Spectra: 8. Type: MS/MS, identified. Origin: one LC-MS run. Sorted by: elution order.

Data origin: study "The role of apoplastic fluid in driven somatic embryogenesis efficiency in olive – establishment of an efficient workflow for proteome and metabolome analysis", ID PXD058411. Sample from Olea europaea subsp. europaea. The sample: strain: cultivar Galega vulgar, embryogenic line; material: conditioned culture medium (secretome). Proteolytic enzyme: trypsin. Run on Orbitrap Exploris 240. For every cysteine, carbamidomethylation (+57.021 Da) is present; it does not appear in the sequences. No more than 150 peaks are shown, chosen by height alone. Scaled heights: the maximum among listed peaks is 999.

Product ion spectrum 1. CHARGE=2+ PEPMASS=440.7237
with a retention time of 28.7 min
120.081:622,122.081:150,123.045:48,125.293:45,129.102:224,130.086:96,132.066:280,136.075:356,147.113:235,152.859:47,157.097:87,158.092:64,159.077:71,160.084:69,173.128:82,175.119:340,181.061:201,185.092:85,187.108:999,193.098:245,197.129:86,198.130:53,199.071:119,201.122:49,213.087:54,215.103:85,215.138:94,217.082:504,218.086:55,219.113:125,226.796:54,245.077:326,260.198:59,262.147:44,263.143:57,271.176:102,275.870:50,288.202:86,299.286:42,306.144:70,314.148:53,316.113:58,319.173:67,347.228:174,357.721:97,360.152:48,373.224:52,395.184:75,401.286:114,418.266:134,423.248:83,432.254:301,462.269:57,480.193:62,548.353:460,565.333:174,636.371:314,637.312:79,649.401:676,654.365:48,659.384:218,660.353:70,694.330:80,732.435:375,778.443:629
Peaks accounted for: 147.113 y1 +K; 260.198 y2 +L; 347.228 y3 +S; 418.266 y4 +A; 565.333 y5 +F; 636.371 y6 +A; 245.077 b2 +DE; 316.113 b3 +A; 129.102 y1-H2O; 130.086 y1-NH3; 201.122 y4-NH3^2; 217.082 a2; 306.144 int. FAS; 120.081 Imm-F; 218.086 a2 iso1
Candidates, best first:
1. DEAFASLK (99%)

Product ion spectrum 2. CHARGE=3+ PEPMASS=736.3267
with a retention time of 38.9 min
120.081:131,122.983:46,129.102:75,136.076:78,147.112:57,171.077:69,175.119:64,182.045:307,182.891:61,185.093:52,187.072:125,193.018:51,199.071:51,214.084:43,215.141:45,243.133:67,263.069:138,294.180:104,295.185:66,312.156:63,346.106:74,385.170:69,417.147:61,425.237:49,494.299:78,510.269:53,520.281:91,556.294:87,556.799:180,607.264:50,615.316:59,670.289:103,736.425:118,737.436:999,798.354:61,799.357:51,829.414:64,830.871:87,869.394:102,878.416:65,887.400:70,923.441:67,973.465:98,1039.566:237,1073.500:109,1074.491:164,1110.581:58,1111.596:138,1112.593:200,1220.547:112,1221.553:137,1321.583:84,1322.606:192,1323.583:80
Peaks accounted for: 175.119 y1 +R; 510.269 y4 +STF; 670.289 y5 +C; 798.354 y6 +Q; 869.394 y7 +A; 1073.500 y9 +GF; 1220.547 y10 +F; 1321.583 y11 +T; 263.069 b2 +DM[+15.9949]; 878.416 y16-NH3^2; 199.071 b2-CH4SO; 346.106 b3-H2O; 417.147 b4-H2O; 120.081 Imm-F; 799.357 y6 iso1; 1221.553 y10 iso1
Candidates, best first:
1. DM[+15.9949]TALSGGHTFGFAQCSTFR (90%)

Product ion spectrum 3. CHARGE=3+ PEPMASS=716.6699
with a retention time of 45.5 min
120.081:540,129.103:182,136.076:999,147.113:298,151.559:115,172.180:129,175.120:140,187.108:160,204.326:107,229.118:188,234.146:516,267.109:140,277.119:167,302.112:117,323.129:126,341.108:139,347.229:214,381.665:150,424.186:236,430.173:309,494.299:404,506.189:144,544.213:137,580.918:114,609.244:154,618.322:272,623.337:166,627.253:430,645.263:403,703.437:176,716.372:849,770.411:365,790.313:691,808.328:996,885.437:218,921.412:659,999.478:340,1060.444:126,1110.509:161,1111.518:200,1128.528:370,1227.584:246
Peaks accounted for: 147.113 y1 +K; 234.146 y2 +S; 347.229 y3 +I; 494.299 y4 +F; 623.337 y5 +E; 770.411 y6 +F; 885.437 y7 +D; 999.478 y8 +N; 1128.528 y9 +E; 1227.584 y10 +V; 267.109 b2 +EH; 430.173 b3 +Y; 544.213 b4 +N; 645.263 b5 +T; 323.129 b5^2; 808.328 b6 +Y; 921.412 b7 +I; 129.103 y1-H2O; 1110.509 y9-H2O; 627.253 b5-H2O; 790.313 b6-H2O; 229.118 int. VE; 277.119 int. FE; 424.186 int. FEF; 506.189 int. ENDF; 120.081 Imm-F; 136.076 Imm-Y; 1111.518 y9-H2O iso1
Candidates, best first:
1. EHYNTYIVENDFEFISK (98%)

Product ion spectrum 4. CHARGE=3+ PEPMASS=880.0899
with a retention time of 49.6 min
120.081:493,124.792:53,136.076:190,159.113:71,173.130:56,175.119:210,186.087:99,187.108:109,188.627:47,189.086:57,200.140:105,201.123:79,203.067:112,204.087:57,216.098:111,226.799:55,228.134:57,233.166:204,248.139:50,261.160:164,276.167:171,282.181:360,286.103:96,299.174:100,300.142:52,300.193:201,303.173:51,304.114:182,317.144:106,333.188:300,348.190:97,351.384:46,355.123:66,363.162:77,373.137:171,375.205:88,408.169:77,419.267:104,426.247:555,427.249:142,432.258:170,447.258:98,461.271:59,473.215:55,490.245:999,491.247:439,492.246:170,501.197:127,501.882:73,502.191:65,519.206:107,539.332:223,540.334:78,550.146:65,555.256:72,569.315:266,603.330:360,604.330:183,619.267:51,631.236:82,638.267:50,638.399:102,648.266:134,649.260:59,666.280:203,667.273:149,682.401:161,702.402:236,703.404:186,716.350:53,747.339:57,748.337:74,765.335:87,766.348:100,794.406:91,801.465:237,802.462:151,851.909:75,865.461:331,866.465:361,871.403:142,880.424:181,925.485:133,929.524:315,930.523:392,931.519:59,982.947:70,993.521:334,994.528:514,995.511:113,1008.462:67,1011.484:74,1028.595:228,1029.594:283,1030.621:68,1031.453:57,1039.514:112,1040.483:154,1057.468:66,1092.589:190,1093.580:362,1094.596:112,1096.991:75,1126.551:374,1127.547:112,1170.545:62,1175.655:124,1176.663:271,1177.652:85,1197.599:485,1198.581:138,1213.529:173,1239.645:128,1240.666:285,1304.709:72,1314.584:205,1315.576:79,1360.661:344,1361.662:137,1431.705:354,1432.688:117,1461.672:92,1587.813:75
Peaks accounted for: 175.119 y1 +R; 333.188 y3 +SA; 432.258 y4 +V; 569.315 y5 +H; 682.401 y6 +I; 925.485 y8 +NE; 1039.514 y9 +N; 1126.551 y10 +S; 1197.599 y11 +A; 1360.661 y12 +Y; 1431.705 y13 +A; 716.350 y13^2; 794.406 y15^2 +GV; 851.909 y16^2 +D; 187.108 b2 +VS; 300.193 b3 +L; 447.258 b4 +F; 1031.453 y19-NH3^2; 282.181 b3-H2O; 159.113 a2; 419.267 a4; 228.134 int. GVA; 348.190 int. SLF; 120.081 Imm-F; 136.076 Imm-Y; 1127.547 y10 iso1; 1361.662 y12 iso1
Candidates, best first:
1. VSLFIDNM[+15.9949]DGVAYASNNEIHVSAR (99%)
Probable second peptide in the scan: SDTSQFVQYVLPAM[+15.9949]R (2+, m/z 879.44): 203.067 b2; 304.114 b3; 490.245 y4; 519.206 b5; 603.330 y5; 865.461 y7; 993.521 y8; 1092.589 y9

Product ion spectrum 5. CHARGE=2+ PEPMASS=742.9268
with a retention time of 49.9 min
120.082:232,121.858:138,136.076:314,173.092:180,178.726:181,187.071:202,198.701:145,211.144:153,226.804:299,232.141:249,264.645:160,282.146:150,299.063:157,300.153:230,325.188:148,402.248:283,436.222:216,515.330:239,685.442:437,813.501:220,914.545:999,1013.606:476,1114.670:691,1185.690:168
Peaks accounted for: 232.141 y2 +GR; 402.248 y4 +GL; 515.330 y5 +I; 685.442 y7 +GL; 813.501 y8 +Q; 914.545 y9 +T; 1013.606 y10 +V; 1114.670 y11 +T; 1185.690 y12 +A; 187.071 b2 +EG; 300.153 b3 +L; 282.146 b3-H2O; 173.092 int. AT
Candidates, best first:
1. EGLATVTQGLIGLGR (99%)

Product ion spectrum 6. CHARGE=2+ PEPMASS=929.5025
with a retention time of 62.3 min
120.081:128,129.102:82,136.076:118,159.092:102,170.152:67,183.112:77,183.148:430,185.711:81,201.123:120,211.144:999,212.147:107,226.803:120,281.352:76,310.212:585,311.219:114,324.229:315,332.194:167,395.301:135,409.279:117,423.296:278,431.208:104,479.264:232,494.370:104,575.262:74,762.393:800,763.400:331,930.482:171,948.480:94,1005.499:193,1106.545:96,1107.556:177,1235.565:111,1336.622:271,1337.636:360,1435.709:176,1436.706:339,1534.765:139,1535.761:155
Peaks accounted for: 332.194 y4; 479.264 y5 +F; 762.393 y7 +PW; 948.480 y8 +W; 1005.499 y9 +G; 1106.545 y10 +T; 1235.565 y11 +E; 1336.622 y12 +T; 1435.709 y13 +V; 1534.765 y14 +V; 211.144 b2 +IP; 324.229 b3 +I; 423.296 b4 +V; 129.102 y1-H2O; 201.123 y2-NH3; 183.148 a2; 395.301 a4; 310.212 int. PIV; 409.279 int. PIVV; 431.208 int. PWF; 120.081 Imm-F; 159.092 Imm-W; 212.147 b2 iso1; 311.219 int. PIV iso1; 763.400 y7 iso1; 1337.636 y12 iso1; 1535.761 y14 iso1
Candidates, best first:
1. IPIVVTETGWPWFGGAK (99%)

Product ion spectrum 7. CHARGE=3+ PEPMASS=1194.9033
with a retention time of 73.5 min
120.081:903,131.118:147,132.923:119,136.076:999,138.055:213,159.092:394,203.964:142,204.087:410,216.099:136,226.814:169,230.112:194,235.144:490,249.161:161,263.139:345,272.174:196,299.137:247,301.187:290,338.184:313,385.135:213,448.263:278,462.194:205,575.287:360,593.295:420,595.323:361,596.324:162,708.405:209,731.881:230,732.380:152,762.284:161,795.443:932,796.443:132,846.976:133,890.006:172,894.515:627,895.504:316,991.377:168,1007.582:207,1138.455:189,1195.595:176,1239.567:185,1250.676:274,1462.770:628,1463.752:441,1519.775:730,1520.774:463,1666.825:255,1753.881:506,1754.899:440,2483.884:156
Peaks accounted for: 301.187 y3 +GPK; 448.263 y4 +F; 595.323 y5 +F; 708.405 y6 +L; 795.443 y7 +S; 894.515 y8 +V; 1007.582 y9 +L; 1250.676 y11 +DQ; 1462.770 y13 +PD; 731.881 y13^2; 1519.775 y14 +G; 1666.825 y15 +F; 1753.881 y16 +S; 593.295 b6; 575.287 b6-H2O; 249.161 a2; 216.099 int. SGA; 230.112 int. TQ; 385.135 int. GPDD; 120.081 Imm-F; 136.076 Imm-Y; 159.092 Imm-W; 596.324 y5 iso1; 732.380 y13^2 iso1; 796.443 y7 iso1; 1520.774 y14 iso1; 1754.899 y16 iso1
Candidates, best first:
1. YLSGATPESWM[+15.9949]DTQFVSFGPDDQLVSLFFGPK (85%)

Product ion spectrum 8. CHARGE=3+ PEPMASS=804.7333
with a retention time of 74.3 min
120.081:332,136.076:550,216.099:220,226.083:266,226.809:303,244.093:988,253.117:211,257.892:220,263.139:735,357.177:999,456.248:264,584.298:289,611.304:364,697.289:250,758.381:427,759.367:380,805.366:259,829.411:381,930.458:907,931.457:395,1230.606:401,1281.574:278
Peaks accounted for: 611.304 y5; 758.381 y6 +F; 829.411 y7 +A; 930.458 y8 +T; 1230.606 y12; 244.093 b2 +NE; 357.177 b3 +L; 456.248 b4 +V; 226.083 b2-H2O; 216.099 a2; 120.081 Imm-F; 931.457 y8 iso1
Candidates, best first:
1. NELVQWVQNAGGSVTAFDFTTK (90%)